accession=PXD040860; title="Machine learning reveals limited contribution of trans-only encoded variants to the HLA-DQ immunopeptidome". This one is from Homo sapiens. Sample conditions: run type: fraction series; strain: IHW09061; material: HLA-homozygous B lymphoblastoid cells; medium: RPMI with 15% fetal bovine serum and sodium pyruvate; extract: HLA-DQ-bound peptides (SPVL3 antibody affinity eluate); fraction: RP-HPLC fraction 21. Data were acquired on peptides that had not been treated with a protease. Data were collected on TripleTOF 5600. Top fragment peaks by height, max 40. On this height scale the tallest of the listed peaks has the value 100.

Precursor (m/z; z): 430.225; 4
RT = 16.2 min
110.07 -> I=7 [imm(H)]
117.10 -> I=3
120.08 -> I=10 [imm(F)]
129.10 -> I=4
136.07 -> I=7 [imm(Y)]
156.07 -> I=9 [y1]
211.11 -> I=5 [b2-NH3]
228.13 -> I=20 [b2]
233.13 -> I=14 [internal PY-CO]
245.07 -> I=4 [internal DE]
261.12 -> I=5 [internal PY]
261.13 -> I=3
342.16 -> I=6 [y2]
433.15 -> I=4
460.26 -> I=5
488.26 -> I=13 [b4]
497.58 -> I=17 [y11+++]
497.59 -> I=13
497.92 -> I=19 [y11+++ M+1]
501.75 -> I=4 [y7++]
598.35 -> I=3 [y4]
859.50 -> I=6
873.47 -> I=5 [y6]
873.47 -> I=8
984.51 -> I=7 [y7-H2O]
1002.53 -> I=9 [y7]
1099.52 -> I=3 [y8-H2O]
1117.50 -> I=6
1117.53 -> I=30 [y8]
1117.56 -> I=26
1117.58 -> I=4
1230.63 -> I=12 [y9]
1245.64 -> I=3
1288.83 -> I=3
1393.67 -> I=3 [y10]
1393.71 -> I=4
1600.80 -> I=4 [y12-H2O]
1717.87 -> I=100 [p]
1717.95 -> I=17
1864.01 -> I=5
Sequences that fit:
* VQPYLDEFQKKWH (almost certain)
Modifications: none | Formula: C82H116N20O21 | Theoretical neutral mass: 1716.8624 Da | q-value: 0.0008 | Protein match: Apolipoprotein A-I (APOA1, P15497) | Residues: 120-132 | Residues the ladder does not order: V1-Q2, F8-Q9